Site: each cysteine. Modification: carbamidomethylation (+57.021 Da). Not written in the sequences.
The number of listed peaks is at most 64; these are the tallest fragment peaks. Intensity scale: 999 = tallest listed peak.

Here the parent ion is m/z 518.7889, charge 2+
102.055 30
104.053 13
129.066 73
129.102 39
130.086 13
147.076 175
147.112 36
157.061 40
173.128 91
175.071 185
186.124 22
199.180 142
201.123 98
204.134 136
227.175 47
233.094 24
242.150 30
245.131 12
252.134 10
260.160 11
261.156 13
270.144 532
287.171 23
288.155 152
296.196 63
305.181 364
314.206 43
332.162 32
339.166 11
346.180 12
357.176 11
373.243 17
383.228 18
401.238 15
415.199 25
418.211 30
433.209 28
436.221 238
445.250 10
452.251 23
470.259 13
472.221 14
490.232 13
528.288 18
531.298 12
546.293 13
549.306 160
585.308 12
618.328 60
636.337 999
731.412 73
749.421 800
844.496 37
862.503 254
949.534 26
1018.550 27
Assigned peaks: 147.112: y1, 204.134: y2, 305.181: y3, 436.221: y4, 549.306: y5, 636.337: y6, 749.421: y7, 862.503: y8, 949.534: y9, 175.071: b2, 288.155: b3, 401.238: b4, 129.102: y1-H2O, 130.086: y1-NH3, 186.124: y2-H2O, 287.171: y3-H2O, 418.211: y4-H2O, 531.298: y5-H2O, 618.328: y6-H2O, 731.412: y7-H2O, 844.496: y8-H2O, 157.061: b2-H2O, 270.144: b3-H2O, 383.228: b4-H2O, 470.259: b5-H2O, 147.076: a2, 260.160: a3, 373.243: a4, 173.128: int SL-CO, 199.180: int LL-CO, 201.123: int SL, 227.175: int LL, 233.094: int MT, 245.131: int LM, 296.196: int SLL-H2O, 314.206: int SLL, 332.162: int SLM, 346.180: int LMT, 433.209: int SLMT, 445.250: int LSLM, 104.053: Imm-M
Possible sequences:
- SSLLSLMTGK: 99%
Modified residues: none; Chemical formula: C44H81N11O15S; Calculated mass: 1035.5634 Da; Matched intensity: 94%; Backbone bonds with an ion: 9 of 9; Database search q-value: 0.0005; Order not shown by the fragments: none

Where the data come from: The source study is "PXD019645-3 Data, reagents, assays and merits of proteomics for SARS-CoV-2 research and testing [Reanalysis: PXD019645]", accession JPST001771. The peptides result from digestion with trypsin. Spectra from Orbitrap Fusion Lumos.